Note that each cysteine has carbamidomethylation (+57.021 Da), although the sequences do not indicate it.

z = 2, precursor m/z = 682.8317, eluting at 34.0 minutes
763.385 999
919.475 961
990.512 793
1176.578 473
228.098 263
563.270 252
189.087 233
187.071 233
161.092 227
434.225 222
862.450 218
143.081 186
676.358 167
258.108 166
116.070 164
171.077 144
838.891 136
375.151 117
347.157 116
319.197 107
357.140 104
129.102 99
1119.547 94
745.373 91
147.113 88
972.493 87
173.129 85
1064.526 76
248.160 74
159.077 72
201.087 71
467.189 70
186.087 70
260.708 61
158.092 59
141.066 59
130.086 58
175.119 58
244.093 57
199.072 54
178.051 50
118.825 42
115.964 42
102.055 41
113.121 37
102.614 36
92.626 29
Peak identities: imm. E = 102.055 | y1-18 = 129.102 | y1-17 = 130.086 | int TG-18 = 141.066 | y1 = 147.113 | int TG = 159.077 | a2 = 161.092 | b2-18 = 171.077 | int GE = 187.071 | b2 = 189.087 | int EA = 201.087 | b3-18 = 228.098 | y2 = 248.160 | int GEA = 258.108 | y3 = 319.197 | a4 = 347.157 | b4-18 = 357.140 | b4 = 375.151 | y4 = 434.225 | y5 = 563.270 | y6 = 676.358 | y7-18 = 745.373 | y7 = 763.385 | y8 = 862.450 | y9 = 919.475 | y10-18 = 972.493 | y10 = 990.512 | y11 = 1119.547 | y12 = 1176.578
Likeliest peptide: STGEAGVSIEDATK
Confidence: confident
PTMs: none; Chemical formula: C55H93N15O25; Calculated monoisotopic mass: 1363.6467 Da; Intensity explained: 83%; Backbone bonds with an ion: 12 of 13; Protein match: Transporter, major facilitator family protein (TGME49_253700, S8GIV8); Protein positions: 447-460; Protein's organism: Toxoplasma gondii; Residues whose order the peaks leave open: S1-T2

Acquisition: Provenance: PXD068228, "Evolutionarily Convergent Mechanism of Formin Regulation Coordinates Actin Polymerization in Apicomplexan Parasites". Organism of origin: Toxoplasma gondii ME49. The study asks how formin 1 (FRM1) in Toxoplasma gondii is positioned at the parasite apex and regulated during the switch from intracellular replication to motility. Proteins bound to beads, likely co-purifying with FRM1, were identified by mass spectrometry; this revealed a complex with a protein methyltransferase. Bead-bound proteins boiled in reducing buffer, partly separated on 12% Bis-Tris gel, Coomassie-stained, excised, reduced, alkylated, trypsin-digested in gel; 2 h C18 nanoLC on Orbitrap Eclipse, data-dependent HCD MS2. Sample details: strain: ME49; extract: in-gel tryptic digest. The digest was prepared with trypsin. The instrument in this experiment was Orbitrap Eclipse.